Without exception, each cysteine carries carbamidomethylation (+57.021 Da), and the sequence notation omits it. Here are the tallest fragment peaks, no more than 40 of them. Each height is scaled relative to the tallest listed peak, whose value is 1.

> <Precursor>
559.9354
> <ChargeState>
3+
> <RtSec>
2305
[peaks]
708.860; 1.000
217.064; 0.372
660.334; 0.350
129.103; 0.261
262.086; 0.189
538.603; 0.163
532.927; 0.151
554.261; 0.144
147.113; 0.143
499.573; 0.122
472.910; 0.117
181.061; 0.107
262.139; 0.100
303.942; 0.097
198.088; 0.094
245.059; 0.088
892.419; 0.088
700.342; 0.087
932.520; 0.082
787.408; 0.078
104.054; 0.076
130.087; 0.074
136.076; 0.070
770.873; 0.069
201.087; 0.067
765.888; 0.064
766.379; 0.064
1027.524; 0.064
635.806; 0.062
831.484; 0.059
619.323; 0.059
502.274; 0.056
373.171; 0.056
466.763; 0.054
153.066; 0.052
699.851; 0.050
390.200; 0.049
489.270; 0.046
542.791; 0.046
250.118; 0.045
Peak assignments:
- y1 +K, 147.113
- y2 +D, 262.139
- y3 +Q, 390.200
- y4 +V, 489.270
- y11^2+, 660.334
- y12^2+ +P, 708.860
- y12^3+, 472.910
- y13^2+ +N, 765.888
- b2 +M(ox)N, 262.086
- y1-18, 129.103
- y1-17, 130.087
- y3-17, 373.171
- y12-18^2+, 699.851
- y12-17^2+, 700.342
- b2-64, 198.088
- b2-17, 245.059
- precursor-64^3+, 538.603
- precursor-17^3+, 554.261
- immonium M, 104.054
- immonium Y, 136.076
Candidates:
#1 M(ox)NPPRPETSYVQDK [0.99]
Modified residues: oxidation on M1 | Calculated mass: 1676.7828 Da | Error: +0.9 ppm | Share of listed intensity explained: 64% | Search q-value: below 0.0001 | From protein: Calcium-activated chloride channel regulator 1 (Clca1, Q9D7Z6) | Position in protein: 710-723 | Species: Mus musculus

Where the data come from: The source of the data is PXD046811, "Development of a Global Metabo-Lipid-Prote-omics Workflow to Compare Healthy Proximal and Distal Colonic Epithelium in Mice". Sample source (organism): Mus musculus. Experimental condition: genotype: wild type; health: healthy. Proteolysis was carried out with trypsin. Instrument: Q Exactive HF-X, HCD.